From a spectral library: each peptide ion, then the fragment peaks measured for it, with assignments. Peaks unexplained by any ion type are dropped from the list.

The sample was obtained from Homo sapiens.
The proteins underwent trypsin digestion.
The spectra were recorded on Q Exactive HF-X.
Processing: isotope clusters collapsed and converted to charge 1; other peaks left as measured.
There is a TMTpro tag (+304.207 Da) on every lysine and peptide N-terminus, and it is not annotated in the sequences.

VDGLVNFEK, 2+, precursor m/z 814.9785
[120.081, 54%](F immonium) [305.214, 65%](cleaved tag)
[376.288, 20%](a1+) [404.283, 27%](b1+)
[451.320, 100%](y1+) [519.311, 35%](b2+)
[576.333, 19%](b3+) [661.422, 17%](a4+)
[689.416, 39%](b4+) [788.484, 22%](b5+)
[841.476, 25%](y4+) [902.529, 16%](b6+)
[1110.651, 18%](y7+) [1628.956, 22%](parent+)
Est. probability: 0.99